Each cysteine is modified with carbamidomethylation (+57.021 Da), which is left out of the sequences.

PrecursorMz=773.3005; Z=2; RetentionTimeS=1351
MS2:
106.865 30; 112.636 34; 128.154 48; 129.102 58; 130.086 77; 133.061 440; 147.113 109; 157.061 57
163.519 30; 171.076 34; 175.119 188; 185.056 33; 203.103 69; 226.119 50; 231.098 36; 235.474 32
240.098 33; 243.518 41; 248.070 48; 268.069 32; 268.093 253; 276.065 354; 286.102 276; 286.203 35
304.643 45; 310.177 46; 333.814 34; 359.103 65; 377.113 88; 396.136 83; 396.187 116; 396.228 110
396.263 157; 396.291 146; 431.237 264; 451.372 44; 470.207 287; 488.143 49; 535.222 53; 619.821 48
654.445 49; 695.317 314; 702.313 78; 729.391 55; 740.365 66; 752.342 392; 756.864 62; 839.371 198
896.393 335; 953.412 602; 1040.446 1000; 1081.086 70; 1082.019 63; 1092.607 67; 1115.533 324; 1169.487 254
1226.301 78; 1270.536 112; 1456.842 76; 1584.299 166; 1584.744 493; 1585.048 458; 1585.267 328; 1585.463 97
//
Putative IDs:
- DCTESGGSGPQCYK, 99%
Mods: only the fixed ones | Elemental formula: C60H92N18O26S2 | Calculated monoisotopic mass: 1544.5872 Da | Precursor mass error: -0.5 ppm | Matched intensity: 46% | Bonds covered: 11 of 13 | Species: Schistosoma mansoni | Neutral mass: 1544.586 Da | Order not shown by the fragments: D1-C2, P10-Q11
Ions assigned: 1040.446 is y10, 953.412 is y9, 752.342 is y6, 276.065 is b2, 896.393 is y8, 695.317 is y5, 470.207 is y3, 1169.487 is y11, 839.371 is y7, 1270.536 is y12, 147.113 is y1, 377.113 is b3, 130.086 is y1-NH3, 203.103 is internal TE-CO, 359.103 is b3-H2O, 129.102 is y1-H2O, 226.119 is internal PQ, 488.143 is b4-H2O, 248.070 is a2, 310.177 is y2, 231.098 is internal TE

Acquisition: Source species: Schistosoma mansoni. Sample details: material: esophageal fragment; time: adult, 45 days after mouse infection. The digesting enzyme was trypsin.